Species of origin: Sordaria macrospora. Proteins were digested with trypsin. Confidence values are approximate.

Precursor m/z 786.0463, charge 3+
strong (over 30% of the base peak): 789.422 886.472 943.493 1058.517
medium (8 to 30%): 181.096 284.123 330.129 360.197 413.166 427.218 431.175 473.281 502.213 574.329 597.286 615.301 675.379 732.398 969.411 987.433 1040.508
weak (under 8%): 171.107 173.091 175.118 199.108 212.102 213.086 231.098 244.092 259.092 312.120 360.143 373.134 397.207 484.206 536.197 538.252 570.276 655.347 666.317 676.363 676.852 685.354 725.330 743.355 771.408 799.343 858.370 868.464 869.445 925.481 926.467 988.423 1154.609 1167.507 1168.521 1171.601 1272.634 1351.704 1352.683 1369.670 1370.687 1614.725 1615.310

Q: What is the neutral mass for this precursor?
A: Neutral mass = 3 × (m/z − 1.00728) = 2355.117 Da.

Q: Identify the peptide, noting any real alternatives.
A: ATEEALQDEPTIDGPGGTTIGQR [99%]

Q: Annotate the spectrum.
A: {"y1": 175.118, "y3": 360.197, "y4": 473.281, "y5": 574.329, "y6": 675.379, "y7": 732.398, "y8": 789.422, "y9": 886.472, "y10": 943.493, "y11": 1058.517, "y12": 1171.601, "y14++": 685.354, "b2": 173.091, "b4": 431.175, "b5": 502.213, "b6": 615.301, "b7": 743.355, "y8-H2O": 771.408, "y9-H2O": 868.464, "y9-NH3": 869.445, "y10-H2O": 925.481, "y10-NH3": 926.467, "y11-H2O": 1040.508, "y14-H2O": 1351.704, "y14-NH3": 1352.683, "b3-H2O": 284.123, "b4-H2O": 413.166, "b5-H2O": 484.206, "b6-H2O": 597.286, "b9-H2O": 969.411, "b11-H2O": 1167.507, "int(PT-H2O)": 181.096, "int(PT)": 199.108, "int(GPG)": 212.102, "int(TE-H2O)": 213.086, "int(TE)": 231.098, "int(QD)": 244.092, "int(EE)": 259.092, "int(EEA-H2O)": 312.120, "int(EEA)": 330.129, "int(QDE)": 373.134, "int(PTID)": 427.218, "b11-H2O isotope": 1168.521}

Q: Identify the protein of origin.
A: DNA damage-inducible protein 1 (SMACR_01698, A0A8S8ZYK0), residues 329 to 351.

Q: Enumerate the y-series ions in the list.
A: y1, y3, y4, y5, y6, y7, y8, y9, y10, y11, y12 and y14.

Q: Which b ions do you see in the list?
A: b2, b4, b5, b6 and b7.